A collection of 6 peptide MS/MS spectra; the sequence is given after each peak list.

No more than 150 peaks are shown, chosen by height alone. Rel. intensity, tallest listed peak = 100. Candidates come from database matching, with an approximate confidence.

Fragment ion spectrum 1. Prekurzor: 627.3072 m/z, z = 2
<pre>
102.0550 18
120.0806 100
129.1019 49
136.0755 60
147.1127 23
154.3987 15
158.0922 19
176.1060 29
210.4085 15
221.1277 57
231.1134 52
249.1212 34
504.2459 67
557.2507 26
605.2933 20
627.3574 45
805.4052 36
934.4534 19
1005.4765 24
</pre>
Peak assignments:
y1: 147.1127
y4: 504.2459
y5: 605.2933
y7: 805.4052
y8: 934.4534
y9: 1005.4765
b2: 249.1212
y1-H2O: 129.1019
b2-H2O: 231.1134
a2: 221.1277
Imm-E: 102.0550
Imm-F: 120.0806
Sequence: FTAESITPEMK
Conf.: very strong, 99%
Formula: C55H88N12O19S
Precursor error: -0.9 ppm
Cleavages seen: 6 of 10
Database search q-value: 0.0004
Neutral mass: 1252.600 Da
Order taken from the database: F1-T2, S5-I6, P8-M10

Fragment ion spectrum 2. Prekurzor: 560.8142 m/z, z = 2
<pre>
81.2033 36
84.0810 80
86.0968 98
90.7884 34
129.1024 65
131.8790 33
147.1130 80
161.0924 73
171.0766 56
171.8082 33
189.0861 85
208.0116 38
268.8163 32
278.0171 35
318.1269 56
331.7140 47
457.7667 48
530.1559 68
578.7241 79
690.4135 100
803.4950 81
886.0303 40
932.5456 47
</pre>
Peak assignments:
y1: 147.1130
y6: 690.4135
y7: 803.4950
y8: 932.5456
b2: 189.0861
b3: 318.1269
y1-H2O: 129.1024
y8-H2O++: 457.7667
b2-H2O: 171.0766
a2: 161.0924
Imm-K-NH3: 84.0810
Imm-L/I: 86.0968
Sequence: TSELSSQLKK
Conf.: strong, 90%
Formula: C47H85N13O18
Precursor error: +0.3 ppm
Cleavages seen: 4 of 9
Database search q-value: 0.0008
Neutral mass: 1119.614 Da
Order taken from the database: T1-S2, S5-K9

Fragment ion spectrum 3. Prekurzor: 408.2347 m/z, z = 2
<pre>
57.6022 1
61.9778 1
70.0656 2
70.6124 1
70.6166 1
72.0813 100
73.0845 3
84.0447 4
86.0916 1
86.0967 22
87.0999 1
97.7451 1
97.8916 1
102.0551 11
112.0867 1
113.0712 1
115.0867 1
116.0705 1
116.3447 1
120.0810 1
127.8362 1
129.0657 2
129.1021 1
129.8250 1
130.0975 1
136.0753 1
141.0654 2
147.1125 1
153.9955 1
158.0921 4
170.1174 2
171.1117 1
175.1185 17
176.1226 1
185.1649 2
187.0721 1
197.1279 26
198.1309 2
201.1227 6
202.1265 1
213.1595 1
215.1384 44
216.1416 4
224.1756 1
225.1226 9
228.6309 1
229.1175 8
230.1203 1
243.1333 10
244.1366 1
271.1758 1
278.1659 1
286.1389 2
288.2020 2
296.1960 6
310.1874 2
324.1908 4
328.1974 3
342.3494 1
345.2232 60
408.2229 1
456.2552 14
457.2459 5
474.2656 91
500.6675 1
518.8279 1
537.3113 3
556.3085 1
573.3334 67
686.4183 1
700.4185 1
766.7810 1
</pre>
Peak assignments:
y1: 175.1185
y2: 288.2020
y3: 345.2232
y4: 474.2656
y5: 573.3334
y6: 686.4183
b2: 243.1333
y1-NH3: 158.0921
y2-NH3: 271.1758
y3-NH3: 328.1974
y4-H2O: 456.2552
y4-H2O++: 228.6309
y5-NH3: 556.3085
y5-H2O++: 278.1659
b2-H2O: 225.1226
b3-H2O: 324.1908
a1: 102.0551
a2: 215.1384
GL internal: 171.1117
LV-CO internal: 185.1649
EG internal: 187.0721
VE-CO internal: 201.1227
LV internal: 213.1595
VE internal: 229.1175
VEG internal: 286.1389
Imm-V: 72.0813
Imm-E-H2O: 84.0447
Imm-L/I: 86.0967
Imm-R-NH3: 112.0867
Imm-V isotope: 73.0845
Imm-L/I isotope: 87.0999
y1 isotope: 176.1226
VE-CO internal isotope: 202.1265
a2 isotope: 216.1416
VE internal isotope: 230.1203
b2 isotope: 244.1366
Sequence: ELVEGLR
Conf.: very strong, 99%
Formula: C35H62N10O12
Precursor error: -0.0 ppm
Cleavages seen: 6 of 6
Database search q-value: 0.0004
Neutral mass: 814.455 Da
Order taken from the database: none

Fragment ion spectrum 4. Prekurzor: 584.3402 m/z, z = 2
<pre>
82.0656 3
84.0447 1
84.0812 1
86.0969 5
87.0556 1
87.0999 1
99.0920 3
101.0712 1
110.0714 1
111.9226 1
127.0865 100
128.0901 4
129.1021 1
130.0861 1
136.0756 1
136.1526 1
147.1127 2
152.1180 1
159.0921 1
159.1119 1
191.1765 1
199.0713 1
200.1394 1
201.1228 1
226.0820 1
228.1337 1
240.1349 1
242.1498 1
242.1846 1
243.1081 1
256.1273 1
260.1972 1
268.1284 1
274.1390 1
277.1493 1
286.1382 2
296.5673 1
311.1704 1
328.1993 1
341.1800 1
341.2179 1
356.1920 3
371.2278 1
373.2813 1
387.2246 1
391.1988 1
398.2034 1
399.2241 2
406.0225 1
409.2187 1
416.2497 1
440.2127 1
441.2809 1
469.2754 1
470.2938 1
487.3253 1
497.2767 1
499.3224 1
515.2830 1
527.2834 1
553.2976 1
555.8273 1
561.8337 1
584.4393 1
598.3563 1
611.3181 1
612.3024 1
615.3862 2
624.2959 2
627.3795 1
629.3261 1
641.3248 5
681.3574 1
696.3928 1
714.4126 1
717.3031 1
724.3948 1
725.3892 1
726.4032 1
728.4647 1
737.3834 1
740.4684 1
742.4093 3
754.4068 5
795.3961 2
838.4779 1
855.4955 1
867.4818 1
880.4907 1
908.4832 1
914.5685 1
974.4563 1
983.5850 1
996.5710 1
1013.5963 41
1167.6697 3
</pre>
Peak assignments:
y1: 147.1127
y2: 260.1972
y6: 615.3862
y7: 728.4647
b4: 440.2127
b5: 553.2976
b9: 908.4832
y1-H2O: 129.1021
y1-NH3: 130.0861
y2-H2O: 242.1846
y6-NH3: 598.3563
a1: 84.0447
a9: 880.4907
precursor: 1167.6697
Imm-K-NH3: 84.0812
Imm-L/I: 86.0969
Imm-Q: 101.0712
Imm-L/I isotope: 87.0999
Sequence: [Gln->pyro-Glu]-QQTVILQGGLK
Conf.: strong, 90%
Formula: C52H90N14O16
Precursor error: -0.1 ppm
Cleavages seen: 4 of 10
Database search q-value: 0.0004
Neutral mass: 1166.666 Da
Order taken from the database: Q1-V4, L6-G9

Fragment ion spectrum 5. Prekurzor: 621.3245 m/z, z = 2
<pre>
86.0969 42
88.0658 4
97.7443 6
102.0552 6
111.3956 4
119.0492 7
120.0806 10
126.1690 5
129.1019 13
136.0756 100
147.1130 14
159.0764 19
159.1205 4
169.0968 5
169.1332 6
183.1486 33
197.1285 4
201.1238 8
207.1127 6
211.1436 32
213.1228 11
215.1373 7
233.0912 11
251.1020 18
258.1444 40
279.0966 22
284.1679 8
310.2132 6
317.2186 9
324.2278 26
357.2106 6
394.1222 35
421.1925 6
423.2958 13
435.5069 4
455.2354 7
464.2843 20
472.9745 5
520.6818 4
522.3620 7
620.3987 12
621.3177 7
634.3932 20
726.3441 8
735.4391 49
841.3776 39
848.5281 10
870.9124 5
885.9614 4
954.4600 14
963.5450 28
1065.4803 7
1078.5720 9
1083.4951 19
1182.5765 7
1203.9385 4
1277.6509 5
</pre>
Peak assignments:
y1: 147.1130
y3: 317.2186
y4: 464.2843
y6: 634.3932
y7: 735.4391
y8: 848.5281
y9: 963.5450
y10: 1078.5720
b2: 279.0966
b3: 394.1222
y1-H2O: 129.1019
a2: 251.1020
TG internal: 159.0764
LT-H2O internal: 197.1285
LT internal: 215.1373
Imm-L/I: 86.0969
Imm-F: 120.0806
Imm-Y: 136.0756
Sequence: YDDLTGIFGLK
Conf.: very strong, 99%
Formula: C58H88N12O18
Precursor error: +0.4 ppm
Cleavages seen: 8 of 10
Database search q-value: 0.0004
Neutral mass: 1240.634 Da
Order taken from the database: G6-I7, G9-L10

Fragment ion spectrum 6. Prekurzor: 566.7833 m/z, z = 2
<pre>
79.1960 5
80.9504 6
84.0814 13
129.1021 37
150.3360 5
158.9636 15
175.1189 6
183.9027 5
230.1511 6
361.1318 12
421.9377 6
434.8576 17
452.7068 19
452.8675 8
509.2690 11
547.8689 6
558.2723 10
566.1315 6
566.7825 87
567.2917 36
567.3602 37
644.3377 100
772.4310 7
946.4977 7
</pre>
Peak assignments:
y1: 175.1189
y6: 644.3377
y7: 772.4310
y10++: 509.2690
b4: 361.1318
precursor-NH3++: 558.2723
precursor++: 566.7825
TK internal: 230.1511
Imm-K-NH3: 84.0814
Sequence: DSGTKPTAAER
Conf.: strong, 90%
Formula: C45H77N15O19
Precursor error: +0.0 ppm
Cleavages seen: 4 of 10
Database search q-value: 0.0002
Neutral mass: 1131.552 Da
Order taken from the database: S2-T4, P6-E10

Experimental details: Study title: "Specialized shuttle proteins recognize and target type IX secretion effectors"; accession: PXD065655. Sample origin: Flavobacterium johnsoniae. The sample was digested using trypsin. Source instrument: Q Exactive Plus. Processing: isotope clusters collapsed and converted to charge 1; other peaks left as measured.